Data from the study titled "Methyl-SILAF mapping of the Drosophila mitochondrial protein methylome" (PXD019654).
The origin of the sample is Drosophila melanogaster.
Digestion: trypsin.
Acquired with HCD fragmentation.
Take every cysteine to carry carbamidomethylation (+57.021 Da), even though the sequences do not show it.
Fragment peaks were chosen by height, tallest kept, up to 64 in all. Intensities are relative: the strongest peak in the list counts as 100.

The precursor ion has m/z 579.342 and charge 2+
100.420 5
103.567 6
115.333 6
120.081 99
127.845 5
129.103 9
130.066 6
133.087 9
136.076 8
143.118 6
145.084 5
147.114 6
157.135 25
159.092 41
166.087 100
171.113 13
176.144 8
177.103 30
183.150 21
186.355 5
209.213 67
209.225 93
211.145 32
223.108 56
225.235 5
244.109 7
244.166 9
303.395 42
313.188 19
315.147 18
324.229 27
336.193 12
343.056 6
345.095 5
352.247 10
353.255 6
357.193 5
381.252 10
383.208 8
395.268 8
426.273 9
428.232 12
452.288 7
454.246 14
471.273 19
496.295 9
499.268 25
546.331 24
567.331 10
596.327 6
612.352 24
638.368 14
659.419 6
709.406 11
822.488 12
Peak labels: {"y1 +F": 166.087, "y2 +G": 223.108, "y3 +L": 336.193, "y5 +PL": 546.331, "y6 +L": 659.419, "b4": 428.232, "b5 +A": 499.268, "b6 +L": 612.352, "b7 +P": 709.406, "b8 +L": 822.488, "a2": 157.135, "a5": 471.273, "LG-CO internal": 143.118, "LG internal": 171.113, "LP-CO internal": 183.150, "LP internal": 211.145, "WG internal": 244.109, "WGA internal": 315.147, "LPL internal": 324.229, "LWG internal": 357.193, "PLLG internal": 381.252, "ALPL internal": 395.268, "Imm-F": 120.081, "Imm-W": 159.092}
Candidate sequences:
* ALWGALPLLGF, 0.99
Molecular formula: C59H88N12O12
Theoretical neutral mass: 1156.6645 Da
Backbone bonds with an ion: 7 of 10
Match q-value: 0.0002
Species: Drosophila melanogaster
Cleavage: one end was not made by the enzyme